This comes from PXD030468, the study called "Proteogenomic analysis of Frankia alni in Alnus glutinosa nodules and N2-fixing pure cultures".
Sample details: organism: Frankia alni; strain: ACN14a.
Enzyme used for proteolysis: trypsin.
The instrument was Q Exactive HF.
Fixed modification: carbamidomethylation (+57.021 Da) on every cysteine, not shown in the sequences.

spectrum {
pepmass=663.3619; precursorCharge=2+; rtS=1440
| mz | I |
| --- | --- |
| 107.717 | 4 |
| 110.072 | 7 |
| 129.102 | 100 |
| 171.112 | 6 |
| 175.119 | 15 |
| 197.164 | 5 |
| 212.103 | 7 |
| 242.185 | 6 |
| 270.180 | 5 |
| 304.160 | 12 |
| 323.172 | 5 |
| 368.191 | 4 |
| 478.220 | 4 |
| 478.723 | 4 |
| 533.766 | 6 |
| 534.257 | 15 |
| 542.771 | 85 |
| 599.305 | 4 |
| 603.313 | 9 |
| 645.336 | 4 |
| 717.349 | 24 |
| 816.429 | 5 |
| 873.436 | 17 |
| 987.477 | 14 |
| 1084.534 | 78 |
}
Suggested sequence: KIPNGVNGLEER - favoured or KIPNGVNGIEER - outside chance
Marked peaks, assuming the first: y1 at 175.119; y2 at 304.160; y5 at 603.313; y6 at 717.349; y7 at 816.429; y8 at 873.436; y9 at 987.477; y10 at 1084.534; y10²⁺ at 542.771; y11²⁺ at 599.305; b2 at 242.185; y10-H2O²⁺ at 533.766; y10-NH3²⁺ at 534.257; int. GL at 171.112; int. PN at 212.103; int. PNGV at 368.191